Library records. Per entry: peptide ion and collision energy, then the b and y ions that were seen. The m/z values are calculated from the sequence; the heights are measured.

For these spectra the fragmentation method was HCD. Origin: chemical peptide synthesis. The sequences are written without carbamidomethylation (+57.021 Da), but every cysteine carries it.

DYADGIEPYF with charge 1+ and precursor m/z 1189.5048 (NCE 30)
166.086; 3 y1
279.098; 37 b2
329.150; 100 y2
350.135; 32 b3
426.202; 96 y3
465.162; 15 b4
522.183; 56 b5
555.245; 12 y4
635.267; 28 b6
764.310; 9 b7

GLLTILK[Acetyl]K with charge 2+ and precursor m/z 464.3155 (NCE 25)
147.113; 6 y1
171.113; 31 b2
284.197; 21 b3
317.218; 11 y2
322.721; 1 y5^2+
379.263; 30 y6^2+
385.245; 11 b4
430.302; 29 y3
498.329; 5 b5
543.386; 40 y4
611.413; 2 b6
644.434; 100 y5
757.518; 52 y6
781.518; 1 b7

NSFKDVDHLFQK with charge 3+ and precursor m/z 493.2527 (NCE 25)
147.113; 23 y1
202.082; 27 b2
275.171; 6 y2
336.695; 45 y5^2+
349.151; 8 b3
394.208; 7 y6^2+
422.240; 31 y3
443.743; 40 y7^2+
472.217; 45 b8^2+
477.246; 1 b4
501.256; 34 y8^2+
528.759; 28 b9^2+
535.324; 34 y4
565.304; 44 y9^2+
592.273; 22 b5
602.293; 20 b10^2+
638.838; 100 y10^2+
666.323; 22 b11^2+
672.383; 13 y5
682.354; 64 y11^2+
691.341; 4 b6
787.410; 7 y6
806.368; 20 b7
886.478; 2 y7
943.427; 6 b8
1001.505; 9 y8
1056.511; 2 b9

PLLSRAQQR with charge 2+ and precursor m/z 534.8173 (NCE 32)
175.119; 93 y1
211.144; 100 b2
303.178; 7 y2
324.228; 15 b3
329.691; 4 y5^2+
373.207; 9 y6^2+
383.732; 2 b7^2+
411.260; 3 b4
429.749; 19 y7^2+
431.236; 7 y3
447.761; 8 b8^2+
486.291; 15 y8^2+
502.273; 37 y4
567.361; 13 b5
638.398; 4 b6
658.374; 2 y5
745.406; 6 y6
766.457; 15 b7
858.490; 5 y7
894.516; 41 b8
971.574; 2 y8

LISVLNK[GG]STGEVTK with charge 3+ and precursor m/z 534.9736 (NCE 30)
147.113; 18 y1
227.175; 63 b2
248.160; 38 y2
314.207; 10 b3
347.229; 18 y3
413.276; 5 b4
476.271; 6 y4
482.259; 21 y8^2+
533.293; 31 y5
539.280; 52 y9^2+
595.822; 100 y10^2+
634.341; 45 y6
645.357; 15 y11^2+
688.873; 94 y12^2+
721.373; 97 y7
745.415; 20 y13^2+
963.511; 25 y8
1077.553; 35 y9
1190.638; 18 y10

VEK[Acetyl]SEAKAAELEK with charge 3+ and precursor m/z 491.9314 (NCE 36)
147.113; 100 y1
229.118; 31 b2
276.155; 44 y2
389.239; 39 y3
399.224; 10 b3
486.256; 8 b4
518.282; 9 y4
538.285; 30 y10^2+
589.319; 21 y5
623.338; 71 y11^2+
660.356; 70 y6
687.859; 34 y12^2+
788.451; 29 y7
859.488; 33 y8
988.531; 11 y9
1075.563; 37 y10

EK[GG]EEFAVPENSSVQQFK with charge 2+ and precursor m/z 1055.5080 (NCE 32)
147.113; 1 y1
294.181; 3 y2
372.188; 11 b2
422.240; 3 y3
501.230; 11 b3
550.298; 12 y4
582.288; 1 y10^2+
630.273; 3 b4
649.367; 6 y5
731.328; 2 b12^2+
736.399; 5 y6
777.341; 2 b5
823.431; 5 y7
848.378; 6 b6
937.474; 8 y8
947.447; 9 b7
1066.516; 3 y9
1163.569; 100 y10
1262.638; 13 y11
1333.675; 9 y12
1480.743; 5 y13
1609.786; 2 y14
1738.828; 2 y15

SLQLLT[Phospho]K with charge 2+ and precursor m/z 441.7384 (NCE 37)
147.113; 97 y1
201.123; 100 b2
328.127; 15 y2
329.182; 32 b3
442.266; 30 b4

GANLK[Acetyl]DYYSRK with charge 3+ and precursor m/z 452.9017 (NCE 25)
129.066; 17 b2
147.113; 1 y1
243.109; 6 b3
277.158; 2 y4^2+
356.193; 1 b4
358.690; 6 y5^2+
390.246; 6 y3
416.203; 6 y6^2+
501.256; 41 y7^2+
553.309; 8 y4
557.798; 39 y8^2+
614.820; 100 y9^2+
641.325; 1 b6
650.338; 1 y10^2+
716.373; 7 y5
831.400; 15 y6
1001.505; 8 y7

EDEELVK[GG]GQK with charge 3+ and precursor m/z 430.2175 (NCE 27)
147.113; 29 y1
245.077; 13 b2
275.171; 7 y2
287.669; 87 y4^2+
332.193; 97 y3
337.203; 59 y5^2+
374.119; 15 b3
393.745; 22 y6^2+
458.267; 5 y7^2+
503.162; 14 b4
574.331; 100 y4
616.246; 13 b5
673.399; 29 y5
786.483; 11 y6

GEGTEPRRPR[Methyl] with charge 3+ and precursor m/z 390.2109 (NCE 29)
187.071; 14 b2
189.135; 8 y1
286.187; 2 y2
348.225; 34 y5^2+
463.270; 7 y7^2+
491.781; 100 y8^2+

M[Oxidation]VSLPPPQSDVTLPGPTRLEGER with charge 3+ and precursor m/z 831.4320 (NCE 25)
247.111; 17 b2
334.143; 8 b3
447.227; 6 b4
926.482; 3 y17^2+
975.008; 10 y18^2+
1023.534; 100 y19^2+
1080.076; 8 y20^2+
1123.592; 21 y21^2+